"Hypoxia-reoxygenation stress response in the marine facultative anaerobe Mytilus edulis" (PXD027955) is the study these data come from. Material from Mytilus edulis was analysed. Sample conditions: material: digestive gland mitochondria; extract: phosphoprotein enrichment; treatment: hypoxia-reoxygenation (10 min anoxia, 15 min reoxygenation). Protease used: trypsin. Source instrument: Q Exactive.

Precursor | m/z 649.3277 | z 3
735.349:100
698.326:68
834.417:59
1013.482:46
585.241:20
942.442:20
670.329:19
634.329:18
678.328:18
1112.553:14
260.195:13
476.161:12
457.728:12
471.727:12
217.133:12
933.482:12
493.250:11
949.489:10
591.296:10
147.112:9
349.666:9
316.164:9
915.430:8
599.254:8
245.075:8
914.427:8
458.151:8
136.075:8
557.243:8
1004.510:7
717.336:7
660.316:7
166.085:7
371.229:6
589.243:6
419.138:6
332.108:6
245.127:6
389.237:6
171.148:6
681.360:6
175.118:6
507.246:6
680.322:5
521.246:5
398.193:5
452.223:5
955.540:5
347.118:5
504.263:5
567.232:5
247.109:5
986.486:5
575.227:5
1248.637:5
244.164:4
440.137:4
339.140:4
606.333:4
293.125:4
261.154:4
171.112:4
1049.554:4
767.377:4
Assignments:
m/z 147.11: y1
m/z 171.11: int. AV
m/z 217.13: int. PF-CO
m/z 245.08: int. DE
m/z 245.13: int. PF
m/z 247.11: b2
m/z 260.20: y2
m/z 293.13: b5^2
m/z 316.16: int. PFA
m/z 332.11: int. SDE
m/z 339.14: int. NSH
m/z 347.12: int. GSSD
m/z 349.67: b6^2
m/z 371.23: y3-H2O
m/z 389.24: y3
m/z 398.19: b7^2
m/z 419.14: int. SSDE
m/z 452.22: int. NSHL
m/z 471.73: b8^2
m/z 504.26: y4
m/z 507.25: b9^2
m/z 521.25: b5-CH4SO
m/z 567.23: b5-H2O
m/z 585.24: b5
m/z 591.30: y5
m/z 634.33: b6-CH4SO
m/z 660.32: y6-H2O
m/z 670.33: a6
m/z 678.33: y6
m/z 680.32: b6-H2O
m/z 681.36: y13^2
m/z 698.33: b6
m/z 717.34: y7-H2O
m/z 735.35: y7
m/z 834.42: y8
m/z 915.43: y17-NH3^2
m/z 933.48: y9
m/z 942.44: b8
m/z 949.49: b9-CH4SO
m/z 1004.51: y10
m/z 1013.48: b9
m/z 1112.55: b10
m/z 1248.64: y12
Leading candidate: VM(+15.99)NSHLPFAVVGSSDEIK - 0.99
Modified residues: oxidation on M2
Monoisotopic mass: 1944.9615 Da
Bond coverage: 14 of 17
Species: Mytilus edulis
Order taken from the database: V1-M2, N3-H5